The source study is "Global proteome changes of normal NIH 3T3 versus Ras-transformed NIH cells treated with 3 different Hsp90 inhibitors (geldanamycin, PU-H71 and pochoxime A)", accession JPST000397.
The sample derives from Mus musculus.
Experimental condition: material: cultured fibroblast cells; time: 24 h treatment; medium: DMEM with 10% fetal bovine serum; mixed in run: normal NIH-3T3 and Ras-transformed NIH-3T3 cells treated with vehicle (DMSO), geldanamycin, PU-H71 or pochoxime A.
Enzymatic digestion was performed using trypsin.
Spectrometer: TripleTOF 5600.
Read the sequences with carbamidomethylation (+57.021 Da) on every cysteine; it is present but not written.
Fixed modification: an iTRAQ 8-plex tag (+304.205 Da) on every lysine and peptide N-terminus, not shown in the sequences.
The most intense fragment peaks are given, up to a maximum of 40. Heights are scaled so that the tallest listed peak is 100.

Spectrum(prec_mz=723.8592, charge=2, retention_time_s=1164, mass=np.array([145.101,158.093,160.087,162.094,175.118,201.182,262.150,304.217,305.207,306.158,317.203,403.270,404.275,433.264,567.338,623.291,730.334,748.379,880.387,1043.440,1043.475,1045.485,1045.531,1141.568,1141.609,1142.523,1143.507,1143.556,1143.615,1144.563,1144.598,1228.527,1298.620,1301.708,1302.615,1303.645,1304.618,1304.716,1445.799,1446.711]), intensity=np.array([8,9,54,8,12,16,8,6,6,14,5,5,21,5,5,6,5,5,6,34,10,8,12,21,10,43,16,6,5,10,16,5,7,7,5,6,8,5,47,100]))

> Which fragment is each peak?
  175.12 y(1) +R
  306.16 y(2) +M
  623.29 y(5) +TSE
  880.39 y(7) +QE
  1043.44 y(8) +Y
  404.28 b(1) +V
  567.34 b(2) +Y
  1141.57 b(7)
  158.09 y(1)-NH3
  1446.71 precursor

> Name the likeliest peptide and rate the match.
VYQETSEMR (almost certain)

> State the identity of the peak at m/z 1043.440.
The peak at m/z 1043.440 is y(8): the last 8 residues (YQETSEMR), charge 1+.